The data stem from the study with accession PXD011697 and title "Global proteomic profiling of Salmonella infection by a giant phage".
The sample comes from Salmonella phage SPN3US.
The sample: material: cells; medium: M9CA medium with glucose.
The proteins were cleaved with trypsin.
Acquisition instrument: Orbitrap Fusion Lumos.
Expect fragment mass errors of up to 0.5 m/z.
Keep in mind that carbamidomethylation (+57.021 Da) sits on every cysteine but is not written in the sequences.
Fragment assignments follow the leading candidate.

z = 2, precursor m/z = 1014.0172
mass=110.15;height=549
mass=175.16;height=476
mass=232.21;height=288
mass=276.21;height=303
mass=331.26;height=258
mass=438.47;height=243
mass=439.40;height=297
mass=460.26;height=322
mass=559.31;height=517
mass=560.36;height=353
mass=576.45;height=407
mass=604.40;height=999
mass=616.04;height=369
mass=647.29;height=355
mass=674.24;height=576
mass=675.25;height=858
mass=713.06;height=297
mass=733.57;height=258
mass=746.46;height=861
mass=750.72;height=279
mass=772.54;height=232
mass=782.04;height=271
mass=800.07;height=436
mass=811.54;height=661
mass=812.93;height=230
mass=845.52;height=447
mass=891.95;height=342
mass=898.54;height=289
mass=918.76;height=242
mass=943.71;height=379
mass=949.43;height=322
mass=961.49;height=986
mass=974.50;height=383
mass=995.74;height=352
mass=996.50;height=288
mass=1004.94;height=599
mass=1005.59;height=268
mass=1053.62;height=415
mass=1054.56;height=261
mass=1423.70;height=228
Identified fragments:
| m/z | ion |
|---|---|
| 175.16 | y1+ |
| 232.21 | y2+ |
| 331.26 | y3+ |
| 460.26 | y4+ |
| 559.31 | y5+ |
| 674.24 | y6+ |
| 811.54 | y7+ |
| 1053.62 | y9+ |
| 1423.70 | y13+ |
| 604.40 | b5+ |
| 675.25 | b6+ |
| 746.46 | b7+ |
| 845.52 | b8+ |
| 974.50 | b9+ |
| 898.54 | b16++ |
| 439.40 | a4+ |
| 1004.94 | parent-H2O++ |
| 110.15 | Imm-H |
| 1054.56 | y9+ 13C |
Putative IDs:
  (pyro)-QLLEHAAVENKHDVEVGR (99%)
Modifications: cyclisation to pyroglutamate on the N-terminus
Molecular formula: C87H139N27O29
Error: -1.7 ppm
Intensity explained: 56%
Bond coverage: 12 of 17
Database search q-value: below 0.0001
Organism: Salmonella phage
Residues whose order the peaks leave open: Q1-H5, N10-K11